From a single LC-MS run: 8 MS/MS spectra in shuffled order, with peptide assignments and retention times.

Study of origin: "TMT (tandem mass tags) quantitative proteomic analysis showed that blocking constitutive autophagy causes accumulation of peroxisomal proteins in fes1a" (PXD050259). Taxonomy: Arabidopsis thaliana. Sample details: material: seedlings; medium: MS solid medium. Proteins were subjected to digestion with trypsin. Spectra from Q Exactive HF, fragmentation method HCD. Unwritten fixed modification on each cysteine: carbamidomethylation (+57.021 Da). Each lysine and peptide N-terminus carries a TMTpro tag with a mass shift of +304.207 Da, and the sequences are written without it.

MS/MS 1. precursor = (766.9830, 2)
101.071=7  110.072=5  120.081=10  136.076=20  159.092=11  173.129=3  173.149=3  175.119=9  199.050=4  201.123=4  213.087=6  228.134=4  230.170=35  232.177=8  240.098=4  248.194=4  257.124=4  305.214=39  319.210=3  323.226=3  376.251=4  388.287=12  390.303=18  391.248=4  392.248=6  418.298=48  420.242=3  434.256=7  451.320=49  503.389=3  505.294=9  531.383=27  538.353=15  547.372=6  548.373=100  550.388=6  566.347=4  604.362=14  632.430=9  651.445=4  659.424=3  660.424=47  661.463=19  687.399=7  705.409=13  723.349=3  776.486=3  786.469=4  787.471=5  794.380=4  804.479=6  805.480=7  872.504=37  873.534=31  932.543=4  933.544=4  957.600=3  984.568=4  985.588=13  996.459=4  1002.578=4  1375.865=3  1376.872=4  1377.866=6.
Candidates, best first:
  LLEPDIPK, high, 99%
Peak annotations: y(2) (548.373), y(1) (451.320), b(1) (418.298), b(3) (660.424), whole tag (305.214), b(5) (872.504), y(5) (873.534), b(2) (531.383), y(3) (661.463), a(1) (390.303), b(6) (985.588), a(3) (632.430), internal PD (213.087), y(6) (1002.578), y(6)-H2O (984.568), a(6) (957.600), y(4) (776.486), a(2) (503.389)
RT: 69.9 min

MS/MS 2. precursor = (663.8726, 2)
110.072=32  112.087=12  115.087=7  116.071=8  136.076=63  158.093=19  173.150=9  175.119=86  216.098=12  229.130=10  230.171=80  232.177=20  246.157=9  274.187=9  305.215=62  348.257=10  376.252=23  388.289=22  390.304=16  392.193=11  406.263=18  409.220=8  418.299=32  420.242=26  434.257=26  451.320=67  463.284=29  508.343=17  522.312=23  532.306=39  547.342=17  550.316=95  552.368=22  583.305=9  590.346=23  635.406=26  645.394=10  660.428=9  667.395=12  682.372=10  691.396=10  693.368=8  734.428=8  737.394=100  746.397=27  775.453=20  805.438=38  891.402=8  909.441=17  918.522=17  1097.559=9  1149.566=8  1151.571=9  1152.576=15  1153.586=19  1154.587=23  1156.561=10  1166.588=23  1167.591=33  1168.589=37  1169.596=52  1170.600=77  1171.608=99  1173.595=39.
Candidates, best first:
  LGDTNLYAR, high, 99%
Peak annotations: y(6) (737.394), y(1) (175.119), imm. Y (136.076), whole tag (305.215), b(5) (805.438), b(1) (418.299), b(3) (590.346), y(1)-NH3 (158.093), y(8) (909.441), b(6) (918.522), a(1) (390.304), imm. R-NH3 (112.087), y(3)-NH3 (392.193), b(4) (691.396), y(2)-NH3 (229.130), y(2) (246.157), y(3) (409.220)
RT: 49.2 min

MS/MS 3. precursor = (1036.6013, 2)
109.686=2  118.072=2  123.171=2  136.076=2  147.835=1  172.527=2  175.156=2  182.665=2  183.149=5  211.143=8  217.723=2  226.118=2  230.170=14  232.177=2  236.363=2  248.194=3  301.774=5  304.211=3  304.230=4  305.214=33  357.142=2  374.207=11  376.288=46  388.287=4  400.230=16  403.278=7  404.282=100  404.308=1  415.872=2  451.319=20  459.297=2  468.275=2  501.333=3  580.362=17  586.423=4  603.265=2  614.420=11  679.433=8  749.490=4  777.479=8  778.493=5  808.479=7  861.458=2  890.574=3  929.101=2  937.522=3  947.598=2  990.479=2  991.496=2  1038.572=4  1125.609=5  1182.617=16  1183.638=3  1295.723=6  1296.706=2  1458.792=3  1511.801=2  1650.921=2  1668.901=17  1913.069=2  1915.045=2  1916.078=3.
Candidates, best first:
  VPLYIGSTEEVEK, fairly high, 90%
Peak annotations: b(1) (404.282), a(1) (376.288), whole tag (305.214), y(1) (451.319), y(12) (1668.901), y(2) (580.362), y(8) (1182.617), b(3) (614.420), internal PLY (374.207), b(4) (777.479), y(3) (679.433), internal PL (211.143), y(4) (808.479), y(9) (1295.723), internal PL-CO (183.149), y(7) (1125.609), a(3) (586.423), y(6) (1038.572), a(4) (749.490), y(10) (1458.792), b(5) (890.574), y(5) (937.522), b(2) (501.333), y(12)-H2O (1650.921), b(6) (947.598), imm. Y (136.076)
RT: 73.0 min

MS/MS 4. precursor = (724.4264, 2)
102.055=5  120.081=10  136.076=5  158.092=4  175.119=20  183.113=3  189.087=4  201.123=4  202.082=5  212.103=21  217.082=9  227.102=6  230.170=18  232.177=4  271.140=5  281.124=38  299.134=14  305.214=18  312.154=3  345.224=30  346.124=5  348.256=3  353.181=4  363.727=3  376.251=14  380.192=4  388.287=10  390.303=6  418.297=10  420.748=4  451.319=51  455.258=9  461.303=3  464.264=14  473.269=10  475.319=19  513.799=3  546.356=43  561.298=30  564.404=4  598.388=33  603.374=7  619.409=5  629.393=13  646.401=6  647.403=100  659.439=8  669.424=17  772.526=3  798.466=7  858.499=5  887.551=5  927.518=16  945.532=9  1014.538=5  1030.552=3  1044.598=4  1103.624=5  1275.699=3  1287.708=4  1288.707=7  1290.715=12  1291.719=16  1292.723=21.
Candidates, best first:
  LQLLDTDVAR, high, 99%
Peak annotations: b(2) (546.356), y(5) (561.298), y(3) (345.224), y(1) (175.119), whole tag (305.214), b(1) (418.297), b(3) (659.439), a(1) (390.303), b(5) (887.551), b(7) (1103.624), y(1)-NH3 (158.092), y(9) (1030.552), b(4) (772.526)
RT: 71.8 min

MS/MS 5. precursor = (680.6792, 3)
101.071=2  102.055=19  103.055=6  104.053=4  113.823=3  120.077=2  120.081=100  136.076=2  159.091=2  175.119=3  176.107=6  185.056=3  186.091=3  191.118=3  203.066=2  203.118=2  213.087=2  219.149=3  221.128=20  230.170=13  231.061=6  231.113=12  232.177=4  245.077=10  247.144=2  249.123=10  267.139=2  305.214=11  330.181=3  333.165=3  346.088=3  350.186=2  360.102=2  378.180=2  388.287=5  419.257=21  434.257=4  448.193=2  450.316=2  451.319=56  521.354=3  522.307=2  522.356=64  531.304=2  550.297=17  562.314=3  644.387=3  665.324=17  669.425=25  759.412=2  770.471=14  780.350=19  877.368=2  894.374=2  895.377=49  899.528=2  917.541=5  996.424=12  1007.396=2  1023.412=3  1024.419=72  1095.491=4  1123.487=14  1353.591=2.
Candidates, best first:
  NMDDDEVFTFAK, high, 99%
Peak annotations: imm. F (120.081), b(6) (1024.419), y(2) (522.356), y(1) (451.319), b(5) (895.377), y(3) (669.425), b(1) (419.257), internal FT-CO (221.128), imm. E (102.055), b(4) (780.350), b(3) (665.324), b(2) (550.297), b(7) (1123.487), y(4) (770.471), a(6) (996.424), internal FT-H2O (231.113), whole tag (305.214), internal FT (249.123), internal DE (245.077), internal DD (231.061), y(5) (917.541), a(7) (1095.491), imm. M (104.053), internal DDD (346.088), internal VF-CO (219.149), a(2) (522.307), internal DDE (360.102), b(6)-NH3 (1007.396), b(9)-H2O (1353.591), y(5)-H2O (899.528), internal DD-CO (203.066), internal VF (247.144), b(5)-H2O (877.368)
RT: 74.8 min

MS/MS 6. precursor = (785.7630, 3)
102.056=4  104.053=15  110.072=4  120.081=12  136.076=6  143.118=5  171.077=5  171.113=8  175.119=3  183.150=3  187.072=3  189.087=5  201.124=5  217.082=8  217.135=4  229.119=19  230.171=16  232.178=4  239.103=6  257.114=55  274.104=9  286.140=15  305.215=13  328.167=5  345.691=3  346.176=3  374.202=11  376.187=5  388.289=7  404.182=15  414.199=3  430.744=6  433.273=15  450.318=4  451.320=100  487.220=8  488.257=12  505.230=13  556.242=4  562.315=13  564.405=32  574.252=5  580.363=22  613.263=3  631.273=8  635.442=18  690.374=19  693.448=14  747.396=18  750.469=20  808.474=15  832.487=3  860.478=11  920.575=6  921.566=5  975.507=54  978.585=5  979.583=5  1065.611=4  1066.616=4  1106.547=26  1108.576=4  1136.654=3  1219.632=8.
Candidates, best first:
  QEQGLDMISEGLDALK, high, 99%
Peak annotations: y(1) (451.320), b(6) (975.507), y(2) (564.405), b(7) (1106.547), y(4) (750.469), internal LD (229.119), b(3) (690.374), b(4) (747.396), y(3) (635.442), internal GLD (286.140), imm. M (104.053), b(1) (433.273), b(2) (562.315), whole tag (305.215), b(5) (860.478), internal SEG (274.104), internal SE (217.082), b(8) (1219.632), internal GL (171.113), y(6) (920.575), internal GL-CO (143.118), internal IS (201.124), internal SE-CO (189.087), imm. E (102.056), a(5) (832.487), internal QGLD (414.199), internal EG (187.072), y(8) (1136.654)
RT: 78.6 min

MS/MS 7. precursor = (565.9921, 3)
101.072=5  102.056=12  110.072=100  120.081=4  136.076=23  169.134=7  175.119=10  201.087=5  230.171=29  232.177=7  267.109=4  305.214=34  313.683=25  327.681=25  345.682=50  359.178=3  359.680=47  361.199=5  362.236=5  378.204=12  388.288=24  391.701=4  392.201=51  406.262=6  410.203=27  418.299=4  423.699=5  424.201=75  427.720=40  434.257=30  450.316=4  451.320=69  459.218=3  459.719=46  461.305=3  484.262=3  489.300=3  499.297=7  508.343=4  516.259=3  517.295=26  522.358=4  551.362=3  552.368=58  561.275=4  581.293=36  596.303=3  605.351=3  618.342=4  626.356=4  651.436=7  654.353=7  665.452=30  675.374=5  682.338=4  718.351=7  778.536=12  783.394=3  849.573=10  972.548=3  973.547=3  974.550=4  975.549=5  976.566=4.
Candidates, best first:
  EM(ox)HEALLTK, high, 99%
Peak annotations: imm. H (110.072), b(4)²⁺ (424.201), y(1) (451.320), y(2) (552.368), b(3)²⁺ (359.680), b(5)²⁺ (459.719), b(2) (581.293), whole tag (305.214), y(3) (665.452), b(1) (434.257), b(2)-CH4SO (517.295), y(4) (778.536), imm. E (102.056), y(5) (849.573), b(3)-CH4SO (654.353), b(3) (718.351), a(1) (406.262), internal EA (201.087), internal HE (267.109), b(4)-CH4SO (783.394), b(6)²⁺ (516.259)
RT: 39.1 min

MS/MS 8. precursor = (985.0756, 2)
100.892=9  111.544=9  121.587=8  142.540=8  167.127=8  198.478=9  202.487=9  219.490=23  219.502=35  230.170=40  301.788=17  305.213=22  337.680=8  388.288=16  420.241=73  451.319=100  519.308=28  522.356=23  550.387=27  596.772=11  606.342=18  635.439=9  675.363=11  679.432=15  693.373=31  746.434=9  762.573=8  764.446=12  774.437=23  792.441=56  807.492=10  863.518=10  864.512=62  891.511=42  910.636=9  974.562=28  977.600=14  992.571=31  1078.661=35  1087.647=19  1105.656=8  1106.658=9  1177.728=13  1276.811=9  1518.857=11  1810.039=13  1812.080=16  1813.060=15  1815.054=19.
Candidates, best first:
  DVSSVVTIGQEVK, high, 99%
Peak annotations: y(1) (451.319), b(1) (420.241), y(5) (864.512), b(5) (792.441), b(6) (891.511), y(7) (1078.661), b(7) (992.571), b(4) (693.373), b(2) (519.308), b(7)-H2O (974.562), y(2) (550.387), b(5)-H2O (774.437), whole tag (305.213), b(8)-H2O (1087.647), b(3) (606.342), y(3) (679.432), y(6) (977.600), y(8) (1177.728), a(5) (764.446), b(12) (1518.857), b(4)-H2O (675.363), a(6) (863.518), y(4) (807.492), b(8) iso1 (1106.658), b(8) (1105.656)
RT: 68.7 min